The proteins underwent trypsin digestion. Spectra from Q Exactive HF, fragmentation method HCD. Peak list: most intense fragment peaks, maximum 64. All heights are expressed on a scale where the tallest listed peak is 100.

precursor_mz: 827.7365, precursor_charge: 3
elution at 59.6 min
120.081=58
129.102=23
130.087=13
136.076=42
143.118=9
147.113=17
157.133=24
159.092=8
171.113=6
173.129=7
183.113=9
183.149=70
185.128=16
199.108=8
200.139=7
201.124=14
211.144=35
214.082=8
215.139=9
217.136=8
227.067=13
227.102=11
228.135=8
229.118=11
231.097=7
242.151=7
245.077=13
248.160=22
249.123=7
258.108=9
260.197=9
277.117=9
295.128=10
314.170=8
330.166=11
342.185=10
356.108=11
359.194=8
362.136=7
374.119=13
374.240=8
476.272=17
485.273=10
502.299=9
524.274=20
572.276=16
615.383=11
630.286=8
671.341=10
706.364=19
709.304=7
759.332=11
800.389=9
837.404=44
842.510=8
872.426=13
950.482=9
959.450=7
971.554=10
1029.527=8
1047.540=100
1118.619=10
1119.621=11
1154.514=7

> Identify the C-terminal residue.
K, lysine.

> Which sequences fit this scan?
ALEQGMELSGSSMIPIMTEVETK 0.99

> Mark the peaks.
m/z 129.102: y1-H2O
m/z 130.087: y1-NH3
m/z 147.113: y1
m/z 157.133: a2
m/z 185.128: b2
m/z 248.160: y2
m/z 314.170: b3
m/z 330.166: internal-ELS
m/z 342.185: internal-MIP
m/z 359.194: y3-H2O
m/z 362.136: internal-MTE
m/z 476.272: y4
m/z 524.274: y9²⁺
m/z 572.276: internal-PIMTE
m/z 630.286: b6
m/z 671.341: internal-PIMTEV
m/z 706.364: y6
m/z 759.332: b7
m/z 837.404: y7
m/z 872.426: b8
m/z 950.482: y8
m/z 959.450: b9
m/z 1029.527: y9-H2O
m/z 1047.540: y9